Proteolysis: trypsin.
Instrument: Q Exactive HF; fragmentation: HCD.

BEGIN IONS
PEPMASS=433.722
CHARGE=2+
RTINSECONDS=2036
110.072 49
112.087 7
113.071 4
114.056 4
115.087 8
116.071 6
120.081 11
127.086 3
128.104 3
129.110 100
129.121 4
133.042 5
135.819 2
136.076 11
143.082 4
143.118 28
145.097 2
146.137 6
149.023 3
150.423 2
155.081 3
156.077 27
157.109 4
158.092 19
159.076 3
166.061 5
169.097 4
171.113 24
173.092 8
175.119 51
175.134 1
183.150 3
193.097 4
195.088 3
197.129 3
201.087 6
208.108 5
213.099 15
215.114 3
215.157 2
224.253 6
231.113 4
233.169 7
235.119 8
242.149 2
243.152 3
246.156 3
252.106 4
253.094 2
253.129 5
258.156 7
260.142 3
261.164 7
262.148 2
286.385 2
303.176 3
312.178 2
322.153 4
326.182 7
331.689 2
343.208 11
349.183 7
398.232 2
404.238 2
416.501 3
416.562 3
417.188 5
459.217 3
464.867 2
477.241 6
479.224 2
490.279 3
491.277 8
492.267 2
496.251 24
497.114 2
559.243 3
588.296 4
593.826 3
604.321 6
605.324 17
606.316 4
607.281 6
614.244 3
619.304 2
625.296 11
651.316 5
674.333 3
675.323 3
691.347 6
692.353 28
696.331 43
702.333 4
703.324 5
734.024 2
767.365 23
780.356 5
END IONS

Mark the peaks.
  175.12 y1
  262.15 y2
  349.18 y3
  496.25 y4
  625.30 y5
  696.33 y6
  767.37 y7
  171.11 b2
  242.15 b3
  157.11 y1-18
  158.09 y1-17
  479.22 y4-17
  607.28 y5-18
  143.12 a2
  112.09 immonium R-17
  120.08 immonium F

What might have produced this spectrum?
VAAEFSSR (confidence 0.99)

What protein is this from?
Vacuolar protein sorting-associated protein 52 homolog (VPS52, Q8N1B4), residues 550 to 557.

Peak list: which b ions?
b2 and b3.